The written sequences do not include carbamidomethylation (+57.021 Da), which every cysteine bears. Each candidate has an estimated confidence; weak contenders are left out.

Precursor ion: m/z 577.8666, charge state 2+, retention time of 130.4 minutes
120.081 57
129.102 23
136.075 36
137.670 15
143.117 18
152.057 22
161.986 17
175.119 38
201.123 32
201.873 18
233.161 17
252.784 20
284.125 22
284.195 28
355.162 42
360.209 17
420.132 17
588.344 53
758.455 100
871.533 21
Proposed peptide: LGLLGLAATLGR
How sure: highly likely, 90%
Modifications: none; Chemical formula: C52H95N15O14; Share of listed intensity explained: 42%; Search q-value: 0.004; From protein: tRNA and rRNA cytosine-C5-methylase (sun1, Q1LJC6); Position in protein: 119-130; Order taken from the database: L1-L3, G5-L6, A7-G11
Fragment ions:
ion	m/z
a2	143.117
y1	175.119
b3	284.195
y6	588.344
y8	758.455
y9	871.533

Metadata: The material is from Cupriavidus metallidurans CH34. Conditions of this sample: medium: Tris-buffered mineral salt medium with sodium gluconate. Protease: trypsin. Mass spectrometer: Orbitrap Exploris 480. Fragmentation method: HCD.